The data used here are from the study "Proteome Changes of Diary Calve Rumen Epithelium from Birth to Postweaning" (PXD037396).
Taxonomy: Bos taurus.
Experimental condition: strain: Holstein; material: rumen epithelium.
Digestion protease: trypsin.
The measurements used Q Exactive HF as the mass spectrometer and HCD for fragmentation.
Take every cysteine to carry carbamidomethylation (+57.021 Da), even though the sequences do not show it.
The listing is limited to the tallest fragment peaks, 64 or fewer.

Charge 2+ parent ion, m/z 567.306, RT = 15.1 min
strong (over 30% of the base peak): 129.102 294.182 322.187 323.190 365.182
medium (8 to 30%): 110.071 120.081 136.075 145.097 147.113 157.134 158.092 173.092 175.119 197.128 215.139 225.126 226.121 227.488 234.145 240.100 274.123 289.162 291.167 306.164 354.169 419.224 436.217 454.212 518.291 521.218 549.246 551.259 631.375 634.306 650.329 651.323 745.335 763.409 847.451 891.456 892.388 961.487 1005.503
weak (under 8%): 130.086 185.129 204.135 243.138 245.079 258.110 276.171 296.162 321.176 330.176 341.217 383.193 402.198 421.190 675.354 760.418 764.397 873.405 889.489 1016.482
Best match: KNQIVFDNR [99%]
PTMs: none
Elemental formula: C49H80N16O15
Theoretical neutral mass: 1132.5989 Da
Matched intensity: 16%
Bonds covered: 6 of 8
Protein: ENAH actin regulator (ENAH, A0AAA9SRA8)
Species: Bos taurus
Neutral mass: 1132.597 Da
Annotation:
175.119,y1
289.162,y2
551.259,y4
650.329,y5
763.409,y6
1005.503,y8
158.092,y1-NH3
226.121,b2-NH3
120.081,immonium F